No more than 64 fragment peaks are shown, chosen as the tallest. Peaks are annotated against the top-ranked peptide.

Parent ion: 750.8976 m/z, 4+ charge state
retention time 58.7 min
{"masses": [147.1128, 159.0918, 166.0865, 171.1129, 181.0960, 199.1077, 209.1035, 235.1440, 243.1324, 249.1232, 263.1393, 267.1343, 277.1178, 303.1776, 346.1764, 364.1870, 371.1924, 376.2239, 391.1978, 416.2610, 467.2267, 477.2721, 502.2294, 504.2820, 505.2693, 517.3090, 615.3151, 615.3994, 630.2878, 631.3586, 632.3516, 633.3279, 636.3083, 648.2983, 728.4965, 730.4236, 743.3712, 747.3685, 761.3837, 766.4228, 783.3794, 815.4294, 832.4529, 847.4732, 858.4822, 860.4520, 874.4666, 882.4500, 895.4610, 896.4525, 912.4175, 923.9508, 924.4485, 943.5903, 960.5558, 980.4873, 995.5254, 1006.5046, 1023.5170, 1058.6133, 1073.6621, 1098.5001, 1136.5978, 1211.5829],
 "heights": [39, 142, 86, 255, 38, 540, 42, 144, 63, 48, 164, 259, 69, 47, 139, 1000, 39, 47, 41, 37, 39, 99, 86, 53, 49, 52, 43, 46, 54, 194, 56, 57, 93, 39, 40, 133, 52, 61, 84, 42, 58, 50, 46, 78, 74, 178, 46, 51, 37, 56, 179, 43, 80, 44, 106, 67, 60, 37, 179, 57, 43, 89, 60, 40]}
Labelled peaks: 147.1128 y1 | 615.3994 y5 | 728.4965 y6 | 943.5903 y8 | 1058.6133 y9 | 630.2878 b7 | 743.3712 b8
Proposed sequence: ASPTTGDIKDILGSVGAETEDSQIELLLK (60%)

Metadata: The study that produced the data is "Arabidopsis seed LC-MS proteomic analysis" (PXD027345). Sample species: Arabidopsis thaliana. Enzyme: trypsin. Instrument: Q Exactive HF, HCD.